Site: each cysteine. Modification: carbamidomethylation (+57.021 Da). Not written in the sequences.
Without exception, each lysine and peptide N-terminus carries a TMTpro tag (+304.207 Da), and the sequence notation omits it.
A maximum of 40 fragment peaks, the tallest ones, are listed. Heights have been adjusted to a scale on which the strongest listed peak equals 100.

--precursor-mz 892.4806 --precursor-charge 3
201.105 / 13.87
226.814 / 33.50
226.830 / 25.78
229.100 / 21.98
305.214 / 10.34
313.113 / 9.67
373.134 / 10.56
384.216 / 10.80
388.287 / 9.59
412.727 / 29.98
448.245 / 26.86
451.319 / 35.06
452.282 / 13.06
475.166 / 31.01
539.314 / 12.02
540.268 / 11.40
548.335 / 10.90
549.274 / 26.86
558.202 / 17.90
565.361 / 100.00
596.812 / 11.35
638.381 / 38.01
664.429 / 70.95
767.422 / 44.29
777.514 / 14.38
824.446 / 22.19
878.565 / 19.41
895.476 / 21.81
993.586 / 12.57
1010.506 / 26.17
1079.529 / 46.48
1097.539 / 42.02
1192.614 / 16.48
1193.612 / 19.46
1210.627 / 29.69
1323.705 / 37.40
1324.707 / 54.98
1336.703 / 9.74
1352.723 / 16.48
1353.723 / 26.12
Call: FSVEGADSILPMMDTLVNK
How sure: 99%
Competing matches: none found
Mods: only the fixed ones; Molecular formula: C106[13C]14H197N23[15N]4O36S2; Calculated mass: 2674.4207 Da; Intensity explained: 79%; Backbone bonds with an ion: 16 of 18; Taxon: Bdellovibrio bacteriovorus; Precursor neutral mass: 2674.420 Da; Order taken from the database: P11-M13
Fragment matches: y1 = 451.32, y2 = 565.36, y3 = 664.43, y4 = 777.51, y5 = 878.57, y6 = 993.59, y9 = 1352.72, b1 = 452.28, b2 = 539.31, b3 = 638.38, b4 = 767.42, b5 = 824.45, b6 = 895.48, b7 = 1010.51, b8 = 1097.54, b9 = 1210.63, b10 = 1323.71, y2-NH3 = 548.34, b8-H2O = 1079.53, b9-H2O = 1192.61, int(PM-CO) = 201.11, int(PM) = 229.10, int(EGAD) = 373.13, int(PMMD) = 475.17, whole tag = 305.21, b9-H2O M+1 = 1193.61, b10 M+1 = 1324.71, y9 M+1 = 1353.72

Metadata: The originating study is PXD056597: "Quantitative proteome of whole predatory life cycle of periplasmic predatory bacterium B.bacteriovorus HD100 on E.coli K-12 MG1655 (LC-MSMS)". The sample is from Bdellovibrio bacteriovorus HD100. Sample details: strain: HD100 and K-12 MG1655; material: cell pellet; genotype: wild type; medium: Ca/HEPES buffer. Enzyme used for proteolysis: trypsin. Source instrument: Orbitrap Fusion Lumos.